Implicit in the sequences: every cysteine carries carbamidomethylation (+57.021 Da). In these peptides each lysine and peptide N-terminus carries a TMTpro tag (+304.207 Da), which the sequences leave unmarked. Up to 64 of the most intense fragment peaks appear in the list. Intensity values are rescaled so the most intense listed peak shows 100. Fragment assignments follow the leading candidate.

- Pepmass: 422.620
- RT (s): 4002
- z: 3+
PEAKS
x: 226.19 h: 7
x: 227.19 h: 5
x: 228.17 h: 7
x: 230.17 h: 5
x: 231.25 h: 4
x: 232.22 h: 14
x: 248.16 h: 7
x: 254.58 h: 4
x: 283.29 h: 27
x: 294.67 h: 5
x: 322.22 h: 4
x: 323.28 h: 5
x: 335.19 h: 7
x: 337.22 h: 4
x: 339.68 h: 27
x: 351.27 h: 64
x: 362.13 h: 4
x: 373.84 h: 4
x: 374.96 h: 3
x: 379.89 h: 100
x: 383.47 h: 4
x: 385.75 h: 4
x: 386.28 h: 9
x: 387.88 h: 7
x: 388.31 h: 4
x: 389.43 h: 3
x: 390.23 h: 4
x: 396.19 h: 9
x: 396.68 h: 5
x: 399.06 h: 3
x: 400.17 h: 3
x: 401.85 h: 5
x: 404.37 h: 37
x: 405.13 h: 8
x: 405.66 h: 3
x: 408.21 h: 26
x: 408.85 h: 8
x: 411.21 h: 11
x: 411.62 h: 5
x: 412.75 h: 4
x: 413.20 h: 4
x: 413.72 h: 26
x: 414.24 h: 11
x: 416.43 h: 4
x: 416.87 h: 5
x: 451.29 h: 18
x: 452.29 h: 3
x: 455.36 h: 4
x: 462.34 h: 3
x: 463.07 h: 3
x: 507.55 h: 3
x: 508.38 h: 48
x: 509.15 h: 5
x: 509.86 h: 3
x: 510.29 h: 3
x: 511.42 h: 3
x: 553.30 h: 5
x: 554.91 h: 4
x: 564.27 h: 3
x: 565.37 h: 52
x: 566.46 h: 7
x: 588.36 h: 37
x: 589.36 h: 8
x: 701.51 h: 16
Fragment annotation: 451.29 y1 +K, 508.38 y2 +G, 565.37 y3 +G, 283.29 y3++, 339.68 y4++ +I, 588.36 b3 +AIV, 701.51 b4 +I, 351.27 b4++, 379.89 b5++ +G, 408.21 b6++ +G, 452.29 y1 M+1, 566.46 y3 M+1, 589.36 b3 M+1
Assignment: AIVIGGK (prob. 99%)
Modifications: only the fixed ones | Molecular formula: C46[13C]14H106N10[15N]4O14 | Theoretical neutral mass: 1264.8364 Da | Intensity explained: 58% | Cleavages seen: 4 of 6 | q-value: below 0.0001 | Protein: Putative integrin-like protein (KY5_0175c, A0A291Q101) | Precursor neutral mass: 1264.838 Da | Residues the ladder does not order: A1-V3

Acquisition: The sample is from Streptomyces formicae. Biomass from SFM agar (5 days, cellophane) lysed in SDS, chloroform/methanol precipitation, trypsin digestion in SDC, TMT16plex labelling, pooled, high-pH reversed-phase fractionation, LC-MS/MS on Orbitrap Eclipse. Conditions of this sample: material: whole-cell biomass; medium: SFM agar; time: 5 days growth. The digestion used trypsin. The fragmentation method was CID, and the measurements were made on Orbitrap Eclipse. Low-resolution MS/MS; allow 0.5 m/z on fragment masses.